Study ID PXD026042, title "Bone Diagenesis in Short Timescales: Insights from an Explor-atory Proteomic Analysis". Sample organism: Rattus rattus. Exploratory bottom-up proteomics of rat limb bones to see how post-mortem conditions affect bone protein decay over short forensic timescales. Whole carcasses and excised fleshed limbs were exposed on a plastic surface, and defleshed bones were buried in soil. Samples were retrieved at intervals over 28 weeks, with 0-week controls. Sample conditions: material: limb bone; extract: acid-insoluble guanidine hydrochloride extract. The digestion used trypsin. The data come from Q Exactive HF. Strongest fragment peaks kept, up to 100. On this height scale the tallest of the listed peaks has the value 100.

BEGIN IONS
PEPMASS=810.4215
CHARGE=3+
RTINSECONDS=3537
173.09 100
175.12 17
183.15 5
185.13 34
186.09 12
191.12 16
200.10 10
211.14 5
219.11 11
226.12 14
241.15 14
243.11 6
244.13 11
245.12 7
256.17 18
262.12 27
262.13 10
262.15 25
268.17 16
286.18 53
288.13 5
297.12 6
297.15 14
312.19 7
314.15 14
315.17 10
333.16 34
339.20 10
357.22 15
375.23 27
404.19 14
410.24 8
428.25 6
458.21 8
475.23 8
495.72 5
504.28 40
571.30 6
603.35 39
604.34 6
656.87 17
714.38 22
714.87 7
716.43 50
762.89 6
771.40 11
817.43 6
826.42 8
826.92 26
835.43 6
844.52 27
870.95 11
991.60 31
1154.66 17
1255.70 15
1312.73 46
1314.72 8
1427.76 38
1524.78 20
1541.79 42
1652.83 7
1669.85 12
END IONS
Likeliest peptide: TALAAFNAQNN(+0.98)GTYFKLVEISR
Conf.: firm
Elemental formula: C109H169N29O34
Calculated mass: 2428.2387 Da
Matched intensity: 87%
Cleavages seen: 19 of 21
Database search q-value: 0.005
Source protein: Alpha-2-HS-glycoprotein (Ahsg, P24090)
Position in protein: 166-187
Measured neutral mass: 2428.243 Da
Order not shown by the fragments: T1-A2, F6-N7
Explained peaks:
b_2	173.09
b_3	286.18
y_6	716.43
y_11	1312.73
y_13	1541.79
y_4	504.28
y_5	603.35
y_12	1427.76
AL internal	185.13
AFN internal	333.16
y_8	991.60
y_3	375.23
FN internal	262.12
y_7	844.52
y_14-NH3++	826.92
y_2	262.15
y_12++	714.38
y_13-NH3	1524.78
ALA internal	256.17
y_9	1154.66
y_1	175.12
y_11++	656.87
b_3-H2O	268.17
AF-CO internal	191.12
b_4	357.22
y_10	1255.70
AAFN internal	404.19
NAQ internal	314.15
NA internal	186.09
y_14	1669.85
y_13++	771.40
y_4-NH3++	244.13
y_15++	870.95
AF internal	219.11
b_4-H2O	339.20
AQ internal	200.10
b_5-H2O	410.24
y_14-H2O++	826.42
y_2-NH3	245.12
y_14-NH3	1652.83
b_5	428.25
QN internal	243.11
y_14++	835.43
y_13-NH3++	762.89